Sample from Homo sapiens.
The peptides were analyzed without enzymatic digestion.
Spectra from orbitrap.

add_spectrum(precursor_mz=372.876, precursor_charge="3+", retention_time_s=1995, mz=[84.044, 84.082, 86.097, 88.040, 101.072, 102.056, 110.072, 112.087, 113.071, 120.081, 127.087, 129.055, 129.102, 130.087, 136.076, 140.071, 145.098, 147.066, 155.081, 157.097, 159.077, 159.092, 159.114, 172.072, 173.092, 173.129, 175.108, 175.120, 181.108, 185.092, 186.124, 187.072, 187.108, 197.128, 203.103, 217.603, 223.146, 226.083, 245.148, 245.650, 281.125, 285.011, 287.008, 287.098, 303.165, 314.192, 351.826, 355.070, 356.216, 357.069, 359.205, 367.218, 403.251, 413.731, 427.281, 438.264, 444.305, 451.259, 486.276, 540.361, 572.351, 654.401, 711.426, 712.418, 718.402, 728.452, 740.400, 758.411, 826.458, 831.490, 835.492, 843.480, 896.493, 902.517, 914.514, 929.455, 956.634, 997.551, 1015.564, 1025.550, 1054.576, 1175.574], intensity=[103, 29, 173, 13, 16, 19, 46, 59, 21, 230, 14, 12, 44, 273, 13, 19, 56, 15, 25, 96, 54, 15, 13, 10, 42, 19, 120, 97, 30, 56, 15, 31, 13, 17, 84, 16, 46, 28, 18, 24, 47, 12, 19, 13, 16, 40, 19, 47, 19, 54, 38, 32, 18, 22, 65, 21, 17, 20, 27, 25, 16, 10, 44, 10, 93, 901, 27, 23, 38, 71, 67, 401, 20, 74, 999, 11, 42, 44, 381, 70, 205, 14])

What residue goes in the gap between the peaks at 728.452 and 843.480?
Observed 115.028, residue mass 115.027, matched to aspartate (D).

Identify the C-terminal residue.
Arginine (R)

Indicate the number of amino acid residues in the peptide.
A total of 10 residues.

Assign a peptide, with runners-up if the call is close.
TTADGNILRR (0.99)

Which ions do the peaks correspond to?
m/z 86.097: immonium L/I
m/z 88.040: immonium D
m/z 112.087: immonium R-NH3
m/z 145.098: TA-CO internal
m/z 155.081: TA-H2O internal
m/z 159.077: AD-CO internal
m/z 172.072: GN internal
m/z 173.092: TA internal
m/z 175.108: a2
m/z 175.120: y1
m/z 185.092: b2-H2O
m/z 187.072: AD internal
m/z 203.103: b2
m/z 287.098: DGN internal
m/z 314.192: y2-NH3
m/z 356.216: y6-NH3++
m/z 413.731: y7-NH3++
m/z 427.281: y3-NH3
m/z 444.305: y3
m/z 540.361: y4-NH3
m/z 654.401: y5-NH3
m/z 711.426: y6-NH3
m/z 728.452: y6
m/z 826.458: y7-NH3
m/z 843.480: y7
m/z 914.514: y8
m/z 997.551: y9-H2O
m/z 1015.564: y9

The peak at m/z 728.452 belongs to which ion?
m/z 728.452 represents y6, namely the last 6 residues (GNILRR), charge 1+.

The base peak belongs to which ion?
The peak at m/z 914.514 belongs to y8, i.e. the last 8 residues (ADGNILRR), charge 1+.

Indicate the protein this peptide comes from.
PABIR family member 1 (PABIR3, Q6P4D5), residues 17 to 26.